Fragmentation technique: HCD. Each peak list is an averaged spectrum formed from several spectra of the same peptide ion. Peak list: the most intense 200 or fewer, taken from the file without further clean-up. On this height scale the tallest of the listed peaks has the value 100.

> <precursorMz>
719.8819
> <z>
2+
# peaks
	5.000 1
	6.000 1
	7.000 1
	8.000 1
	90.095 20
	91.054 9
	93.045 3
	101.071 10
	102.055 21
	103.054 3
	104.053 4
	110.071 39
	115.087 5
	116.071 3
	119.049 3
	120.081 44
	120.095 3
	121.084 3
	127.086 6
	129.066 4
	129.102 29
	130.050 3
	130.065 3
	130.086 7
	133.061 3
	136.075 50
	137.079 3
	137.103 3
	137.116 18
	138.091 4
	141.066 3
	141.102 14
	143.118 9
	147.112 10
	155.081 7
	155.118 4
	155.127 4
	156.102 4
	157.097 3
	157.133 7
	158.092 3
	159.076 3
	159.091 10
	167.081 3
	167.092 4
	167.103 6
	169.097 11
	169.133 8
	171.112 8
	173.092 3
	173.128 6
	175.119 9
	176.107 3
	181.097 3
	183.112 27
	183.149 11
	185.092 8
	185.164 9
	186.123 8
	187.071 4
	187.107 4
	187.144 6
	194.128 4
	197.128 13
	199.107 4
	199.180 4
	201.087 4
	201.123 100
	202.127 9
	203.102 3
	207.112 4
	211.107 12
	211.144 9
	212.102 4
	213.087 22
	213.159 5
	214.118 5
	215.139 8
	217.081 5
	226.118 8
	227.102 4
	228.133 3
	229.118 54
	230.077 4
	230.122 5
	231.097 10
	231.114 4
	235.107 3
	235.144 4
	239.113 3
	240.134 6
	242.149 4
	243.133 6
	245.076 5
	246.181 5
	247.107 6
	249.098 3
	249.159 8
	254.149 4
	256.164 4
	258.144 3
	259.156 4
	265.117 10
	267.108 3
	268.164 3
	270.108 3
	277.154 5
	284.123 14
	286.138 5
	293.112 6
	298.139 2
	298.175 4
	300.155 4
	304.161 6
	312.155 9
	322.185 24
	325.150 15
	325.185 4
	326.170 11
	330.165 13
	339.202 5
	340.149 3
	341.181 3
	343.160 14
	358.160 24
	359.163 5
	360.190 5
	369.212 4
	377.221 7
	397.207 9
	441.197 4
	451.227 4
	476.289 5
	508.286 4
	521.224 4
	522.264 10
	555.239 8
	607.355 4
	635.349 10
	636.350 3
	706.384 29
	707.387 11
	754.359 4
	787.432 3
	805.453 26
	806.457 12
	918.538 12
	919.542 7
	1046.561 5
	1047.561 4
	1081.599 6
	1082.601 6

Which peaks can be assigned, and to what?
imm(E) at 102.055; imm(H) at 110.071; imm(Y) at 136.075; imm(Y) iso1 at 137.079; a_2 at 201.123; a_2 iso1 at 202.127; b_2-18 at 211.107; b_2 at 229.118; b_2 iso1 at 230.122; ALA internal at 256.164; y_2 at 322.185; a_3 at 330.165; b_3-18 at 340.149; b_3 at 358.160; b_3 iso1 at 359.163; y_3 at 451.227; b_4 at 521.224; y_4 at 522.264; y_5 at 635.349; y_5 iso1 at 636.350; y_6 at 706.384; y_6 iso1 at 707.387; y_7 at 805.453; y_7 iso1 at 806.457; y_8 at 918.538; y_8 iso1 at 919.542; y_9 at 1081.599; y_9 iso1 at 1082.601

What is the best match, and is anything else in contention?
DLEYLVALAEHR(+10)
Match probability: 99%